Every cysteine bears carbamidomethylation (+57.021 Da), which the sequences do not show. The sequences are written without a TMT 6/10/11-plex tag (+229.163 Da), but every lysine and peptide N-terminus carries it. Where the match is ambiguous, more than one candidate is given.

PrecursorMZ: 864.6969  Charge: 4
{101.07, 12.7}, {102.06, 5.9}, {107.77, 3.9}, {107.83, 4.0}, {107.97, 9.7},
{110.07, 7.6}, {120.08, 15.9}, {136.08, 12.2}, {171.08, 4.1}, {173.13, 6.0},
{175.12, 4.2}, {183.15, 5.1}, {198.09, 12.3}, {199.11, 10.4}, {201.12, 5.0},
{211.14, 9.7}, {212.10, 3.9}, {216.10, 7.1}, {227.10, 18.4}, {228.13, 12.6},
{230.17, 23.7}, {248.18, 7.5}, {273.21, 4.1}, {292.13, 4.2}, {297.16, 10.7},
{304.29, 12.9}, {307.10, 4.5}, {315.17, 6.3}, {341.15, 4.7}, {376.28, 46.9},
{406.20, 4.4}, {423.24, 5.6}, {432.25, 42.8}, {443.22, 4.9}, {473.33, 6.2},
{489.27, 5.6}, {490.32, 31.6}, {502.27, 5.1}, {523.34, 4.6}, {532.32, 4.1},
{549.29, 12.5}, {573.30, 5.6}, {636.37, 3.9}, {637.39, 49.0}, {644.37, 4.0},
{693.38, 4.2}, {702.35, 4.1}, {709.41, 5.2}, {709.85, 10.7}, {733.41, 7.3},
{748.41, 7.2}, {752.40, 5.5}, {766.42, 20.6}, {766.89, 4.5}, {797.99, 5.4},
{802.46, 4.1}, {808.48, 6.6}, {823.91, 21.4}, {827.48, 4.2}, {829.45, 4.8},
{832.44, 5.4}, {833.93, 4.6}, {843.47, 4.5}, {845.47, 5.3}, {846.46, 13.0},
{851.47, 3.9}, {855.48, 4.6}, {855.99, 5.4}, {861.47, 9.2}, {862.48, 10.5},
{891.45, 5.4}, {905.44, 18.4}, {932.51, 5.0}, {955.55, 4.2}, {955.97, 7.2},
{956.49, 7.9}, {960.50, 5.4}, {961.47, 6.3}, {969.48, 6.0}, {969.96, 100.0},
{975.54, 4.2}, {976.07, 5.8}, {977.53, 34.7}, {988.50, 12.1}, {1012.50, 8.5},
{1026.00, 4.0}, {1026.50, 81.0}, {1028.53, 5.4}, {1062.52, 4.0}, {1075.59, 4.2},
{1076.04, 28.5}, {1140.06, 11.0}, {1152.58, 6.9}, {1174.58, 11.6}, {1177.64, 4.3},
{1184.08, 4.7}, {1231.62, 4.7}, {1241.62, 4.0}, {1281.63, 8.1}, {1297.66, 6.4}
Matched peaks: 376.28 -> y1 +K; 490.32 -> y2 +N; 637.39 -> y3 +F; 432.25 -> y5++ +PE; 977.53 -> y6 +N; 489.27 -> y6++; 1177.64 -> y8 +SL; 549.29 -> b3 +GFD; 733.41 -> b5 +AL; 861.47 -> b6 +Q; 1152.58 -> b8 +YQ; 1281.63 -> b9 +E; 709.85 -> b10++ +H; 823.91 -> b12++ +LD; 905.44 -> b13++ +Y; 969.96 -> b14++ +E; 1026.50 -> b15++ +I; 1076.04 -> b16++ +V; 1140.06 -> b17++ +Q; 748.41 -> y4-H2O; 845.47 -> y5-H2O; 846.46 -> y5-NH3; 423.24 -> y5-H2O++; 960.50 -> y6-NH3; 843.47 -> b6-H2O; 1174.58 -> b18-H2O++; 1231.62 -> b19-NH3++; 173.13 -> SL-CO internal; 198.09 -> QS-H2O internal; 199.11 -> PE-CO internal; 201.12 -> SL internal; 212.10 -> NP internal; 216.10 -> QS internal; 227.10 -> PE internal; 228.13 -> VQ internal; 292.13 -> QY internal; 297.16 -> VQS-H2O internal; 315.17 -> VQS internal; 341.15 -> NPE internal; 443.22 -> QSLN internal; 101.07 -> immonium Q; 102.06 -> immonium E; 110.07 -> immonium H; 120.08 -> immonium F; 136.08 -> immonium Y; 230.17 -> tag ion
Best candidate: GFDALQYQEHLDYEIVQSLNPEFNK (confidence 99%)
Molecular formula: C152[13C]8H237N35[15N]2O48
Calculated mass: 3454.7451 Da
Precursor error: +3.9 ppm
Intensity explained: 71%
Cleavages seen: 17 of 24
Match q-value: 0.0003
Neutral mass: 3454.758 Da
Stretches of unproven order: G1-D3, A4-L5, Y7-Q8, L11-D12, S18-L19, P21-E22

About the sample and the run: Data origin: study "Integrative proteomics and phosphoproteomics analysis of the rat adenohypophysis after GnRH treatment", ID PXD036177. The sample originates from Rattus norvegicus. Experimental condition: material: adenohypophysis; multiplexed conditions: negative control and GnRH (gonadorelin) treated. enzyme=trypsin. How were the spectra acquired? On Q Exactive HF, using HCD.